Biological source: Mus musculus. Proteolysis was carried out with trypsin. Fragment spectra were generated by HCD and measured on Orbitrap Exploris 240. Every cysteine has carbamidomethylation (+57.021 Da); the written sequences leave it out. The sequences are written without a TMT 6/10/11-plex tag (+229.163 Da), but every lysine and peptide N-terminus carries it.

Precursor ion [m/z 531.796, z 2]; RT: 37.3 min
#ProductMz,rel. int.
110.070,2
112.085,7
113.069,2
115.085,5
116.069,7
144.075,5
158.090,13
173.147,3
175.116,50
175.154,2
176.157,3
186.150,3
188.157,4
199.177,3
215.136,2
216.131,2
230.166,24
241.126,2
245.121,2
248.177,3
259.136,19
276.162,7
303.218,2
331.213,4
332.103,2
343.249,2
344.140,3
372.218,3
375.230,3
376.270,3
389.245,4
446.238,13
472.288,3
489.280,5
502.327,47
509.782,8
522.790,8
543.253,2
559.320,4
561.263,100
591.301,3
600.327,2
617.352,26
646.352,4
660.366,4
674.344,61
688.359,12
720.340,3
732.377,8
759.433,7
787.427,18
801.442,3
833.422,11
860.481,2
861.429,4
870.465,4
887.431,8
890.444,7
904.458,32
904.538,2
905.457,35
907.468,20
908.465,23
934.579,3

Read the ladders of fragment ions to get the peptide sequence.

Neutral precursor mass: 1061.577 Da, from m/z 531.796 at charge 2+.

y ions, from the C-terminus, starting at water plus a proton (19.018):
y1 175.116: +156.098 = R
y2 276.162: +101.046 = T
y3 389.245: +113.083 = L/I
y4 502.327: +113.082 = L/I
y5 617.352: +115.025 = D
y6 732.377: +115.025 = D
Going from the last y ion to the whole peptide (MH+): 330.21 = T with the terminal +229.16

b ions, from the N-terminus, starting at a proton (1.007):
b1 331.213: +330.206 = T with the terminal +229.16
b2 446.238: +115.025 = D
b3 561.263: +115.025 = D
b4 674.344: +113.081 = L/I
b5 787.427: +113.083 = L/I
The last b ion falls 257.15 short of MH+ minus water, which corresponds to a mass that would fit R + T

Assigned peptide TDDLITR, theoretical mass 1061.592 Da. Caveat: nothing in these steps tells L from I.

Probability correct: 0.99
Fragment assignments:
112.085	R-NH3 immonium
158.090	y1-NH3
175.116	y1
215.136	internal IT
230.166	whole tag
259.136	y2-NH3
276.162	y2
303.218	a1
331.213	b1
344.140	internal DDL
372.218	y3-NH3
389.245	y3
446.238	b2
502.327	y4
522.790	precursor-H2O^2
543.253	b3-H2O
561.263	b3
600.327	y5-NH3
617.352	y5
646.352	a4
674.344	b4
732.377	y6
759.433	a5
787.427	b5
870.465	b6-H2O